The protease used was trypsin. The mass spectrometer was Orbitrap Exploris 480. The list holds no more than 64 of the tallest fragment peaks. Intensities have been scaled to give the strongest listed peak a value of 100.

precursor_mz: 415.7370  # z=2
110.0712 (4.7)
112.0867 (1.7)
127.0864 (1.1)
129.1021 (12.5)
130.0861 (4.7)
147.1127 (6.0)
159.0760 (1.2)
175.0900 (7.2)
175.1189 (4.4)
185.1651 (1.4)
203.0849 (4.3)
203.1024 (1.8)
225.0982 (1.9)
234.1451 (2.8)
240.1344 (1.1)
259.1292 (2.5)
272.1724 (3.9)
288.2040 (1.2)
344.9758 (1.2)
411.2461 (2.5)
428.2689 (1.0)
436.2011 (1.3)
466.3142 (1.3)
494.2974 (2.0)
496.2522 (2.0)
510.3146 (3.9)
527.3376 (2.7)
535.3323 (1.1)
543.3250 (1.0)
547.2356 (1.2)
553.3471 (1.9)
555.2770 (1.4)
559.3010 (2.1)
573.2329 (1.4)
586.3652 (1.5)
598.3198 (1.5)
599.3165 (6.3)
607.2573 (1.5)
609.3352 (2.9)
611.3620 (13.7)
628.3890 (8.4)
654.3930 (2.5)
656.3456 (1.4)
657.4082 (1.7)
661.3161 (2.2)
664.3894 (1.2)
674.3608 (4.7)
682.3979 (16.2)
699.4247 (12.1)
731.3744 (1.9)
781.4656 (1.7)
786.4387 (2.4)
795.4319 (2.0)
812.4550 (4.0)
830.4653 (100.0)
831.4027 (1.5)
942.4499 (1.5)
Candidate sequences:
1) MATVRPR: firm
Formula: C34H63N13O9S
Monoisotopic mass: 829.4592 Da
Matched intensity: 65%
Bonds covered: 6 of 6
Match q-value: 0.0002
Specificity: one end was not made by the enzyme
Peak labels: 830.4653 -> precursor, 682.3979 -> y6-NH3, 611.3620 -> y5-NH3, 699.4247 -> y6, 628.3890 -> y5, 175.0900 -> a2, 175.1189 -> y1, 203.0849 -> b2, 510.3146 -> y4-NH3, 272.1724 -> y2, 527.3376 -> y4, 411.2461 -> y3-NH3, 559.3010 -> b5, 112.0867 -> imm(R-NH3), 656.3456 -> b6, 428.2689 -> y3